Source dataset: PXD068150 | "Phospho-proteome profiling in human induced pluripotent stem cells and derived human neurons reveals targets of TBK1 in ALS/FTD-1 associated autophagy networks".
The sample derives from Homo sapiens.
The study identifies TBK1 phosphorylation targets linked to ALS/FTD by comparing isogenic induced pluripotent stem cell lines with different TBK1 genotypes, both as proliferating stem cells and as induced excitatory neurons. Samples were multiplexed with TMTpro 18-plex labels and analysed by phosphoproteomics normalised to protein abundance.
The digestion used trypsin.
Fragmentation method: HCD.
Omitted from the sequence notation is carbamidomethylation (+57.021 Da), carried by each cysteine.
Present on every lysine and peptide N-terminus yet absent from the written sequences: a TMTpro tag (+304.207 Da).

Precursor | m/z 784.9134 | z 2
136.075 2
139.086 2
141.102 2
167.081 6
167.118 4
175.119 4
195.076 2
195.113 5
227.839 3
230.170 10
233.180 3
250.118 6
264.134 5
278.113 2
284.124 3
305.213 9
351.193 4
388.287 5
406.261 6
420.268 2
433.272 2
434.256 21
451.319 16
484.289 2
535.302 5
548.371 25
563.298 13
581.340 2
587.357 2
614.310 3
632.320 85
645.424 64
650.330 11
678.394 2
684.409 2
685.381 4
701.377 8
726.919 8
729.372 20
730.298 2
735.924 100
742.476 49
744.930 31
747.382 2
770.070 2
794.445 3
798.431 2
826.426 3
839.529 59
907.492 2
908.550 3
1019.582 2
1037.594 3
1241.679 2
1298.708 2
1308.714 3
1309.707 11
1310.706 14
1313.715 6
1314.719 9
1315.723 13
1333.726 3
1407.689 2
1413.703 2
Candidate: EES(ph)PPPPK (99%)
Chemical formula: C55[13C]14H112N11[15N]4O23P; Theoretical neutral mass: 1567.8144 Da; Share of listed intensity explained: 70%; Backbone bonds with an ion: 7 of 7; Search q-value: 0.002; Organism: Homo sapiens; Measured neutral mass: 1567.812 Da; Residues whose order the peaks leave open: none
Labelled peaks:
167.12 → internal PP-CO
195.11 → internal PP
305.21 → tag ion
406.26 → a1
420.27 → y5++
434.26 → b1
451.32 → y1
535.30 → a2
548.37 → y2
563.30 → b2
632.32 → b3-H3PO4
645.42 → y3
729.37 → b4-H3PO4
730.30 → b3
735.92 → p-H3PO4++
742.48 → y4
826.43 → b5-H3PO4
839.53 → y5
908.55 → y6-H3PO4
1037.59 → y7-H3PO4